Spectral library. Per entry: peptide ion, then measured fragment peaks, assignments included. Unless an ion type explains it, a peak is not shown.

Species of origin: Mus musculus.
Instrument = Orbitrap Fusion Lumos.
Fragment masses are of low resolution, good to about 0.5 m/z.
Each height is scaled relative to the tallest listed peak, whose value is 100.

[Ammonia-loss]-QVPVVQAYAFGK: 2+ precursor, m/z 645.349
129.11 | 34.4 y1-H2O
136.07 | 57.0 imm Y
147.15 | 49.7 y1
183.13 | 54.1 a2
186.09 | 12.8 y2-H2O
204.11 | 42.7 y2
211.17 | 36.9 b2
280.15 | 26.1 a3
308.22 | 70.8 b3
351.23 | 64.6 y3
352.22 | 12.4 y3 13C
379.22 | 45.7 a4
407.17 | 39.2 b4
408.21 | 12.6 b4 13C
422.18 | 48.5 y4
423.21 | 14.0 y4 13C
585.28 | 44.5 y5
586.27 | 14.5 y5 13C
656.36 | 100.0 y6
657.39 | 14.2 y6 13C
766.35 | 14.2 y7-H2O
767.37 | 32.1 y7-NH3
768.31 | 13.5 y7-NH3 13C
784.35 | 33.5 y7
785.25 | 15.0 y7 13C
883.41 | 41.4 y8
884.51 | 21.6 y8 13C
982.57 | 14.7 y9
Reliability: 99%

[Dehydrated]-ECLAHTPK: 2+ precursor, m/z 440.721
129.08 | 56.2 y1-H2O
147.02 | 62.3 y1
187.04 | 35.5 a2
215.04 | 18.5 b2
244.08 | 100.0 y2
268.19 | 13.2 y5-H2O++
299.97 | 21.4 a3
310.02 | 51.2 b3-H2O
328.12 | 31.7 b3 or y3-NH3
345.11 | 69.0 y3
431.77 | 24.8 p-H2O++
482.10 | 19.0 y4
536.16 | 52.6 b5
537.20 | 12.7 b5 13C
553.24 | 36.9 y5
554.27 | 15.7 y5 13C
637.15 | 38.5 b6
Reliability: 99%